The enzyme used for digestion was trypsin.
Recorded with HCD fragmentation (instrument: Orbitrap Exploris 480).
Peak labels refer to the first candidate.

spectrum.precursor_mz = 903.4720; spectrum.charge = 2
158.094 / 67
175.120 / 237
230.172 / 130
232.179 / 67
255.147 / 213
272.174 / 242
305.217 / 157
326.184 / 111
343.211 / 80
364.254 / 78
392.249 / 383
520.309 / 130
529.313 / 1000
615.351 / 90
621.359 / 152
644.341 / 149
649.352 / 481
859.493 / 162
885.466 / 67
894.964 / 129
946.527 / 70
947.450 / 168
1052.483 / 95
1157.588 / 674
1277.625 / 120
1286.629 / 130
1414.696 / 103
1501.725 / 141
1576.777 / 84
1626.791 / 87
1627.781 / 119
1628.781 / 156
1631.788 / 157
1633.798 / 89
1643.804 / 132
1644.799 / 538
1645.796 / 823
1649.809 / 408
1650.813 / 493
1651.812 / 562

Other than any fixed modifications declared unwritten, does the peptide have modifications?
Yes, the peptide carries a TMTpro tag on the N-terminus.

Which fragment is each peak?
  158.094 y1-NH3
  175.120 y1
  255.147 y2-NH3
  272.174 y2
  305.217 intact tag
  326.184 y3-NH3
  343.211 y3
  364.254 a1
  392.249 b1
  520.309 b2
  529.313 y5
  621.359 a3
  644.341 y6
  649.352 b3
  859.493 b5
  894.964 precursor-NH3++
  946.527 b6
  947.450 y9
  1157.588 y11
  1277.625 b9
  1286.629 y12
  1414.696 y13

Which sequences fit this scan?
[+304.2071]-SQEPISSEDSVAPR [confident]

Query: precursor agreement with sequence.
Error +9.2 ppm vs. calculated m/z 903.4637.

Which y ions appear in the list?
y1, y2, y3, y5, y6, y9, y11, y12 and y13.

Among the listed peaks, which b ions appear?
b1, b2, b3, b5, b6 and b9.

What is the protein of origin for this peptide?
KICSTOR complex protein SZT2 (Szt2, A2A9C3), residues 2121 to 2134.